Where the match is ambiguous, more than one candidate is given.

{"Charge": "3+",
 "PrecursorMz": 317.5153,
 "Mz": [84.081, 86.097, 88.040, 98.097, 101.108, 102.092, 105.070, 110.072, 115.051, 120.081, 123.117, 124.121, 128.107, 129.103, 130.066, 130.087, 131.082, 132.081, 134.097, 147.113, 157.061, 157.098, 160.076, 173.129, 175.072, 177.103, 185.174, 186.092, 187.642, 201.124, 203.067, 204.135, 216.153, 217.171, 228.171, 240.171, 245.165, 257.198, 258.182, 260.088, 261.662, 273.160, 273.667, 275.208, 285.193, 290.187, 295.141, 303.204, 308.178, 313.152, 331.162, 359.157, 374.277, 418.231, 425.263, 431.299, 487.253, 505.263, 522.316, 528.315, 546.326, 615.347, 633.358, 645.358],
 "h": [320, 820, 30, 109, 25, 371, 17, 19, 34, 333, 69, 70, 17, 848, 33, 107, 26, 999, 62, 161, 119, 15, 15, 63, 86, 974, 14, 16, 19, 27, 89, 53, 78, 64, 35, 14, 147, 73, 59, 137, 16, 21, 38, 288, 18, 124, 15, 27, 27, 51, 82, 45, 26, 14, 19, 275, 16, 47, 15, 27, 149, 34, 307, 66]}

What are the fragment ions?
129.10 → y_1-18
86.10 → L/I immonium
120.08 → F immonium
84.08 → K-17 immonium
431.30 → y_4
147.11 → y_1
546.33 → y_5
130.09 → y_1-17
216.15 → y_4^2
204.14 → y_2
273.67 → y_5^2
101.11 → K immonium
285.19 → int. VKG

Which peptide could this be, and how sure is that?
SFLGN(+0.98)VKGK
How sure: 95%
Competing matches: none in contention

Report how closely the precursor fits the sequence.
Referenced to the computed m/z of 317.5150, the error is +0.8 ppm.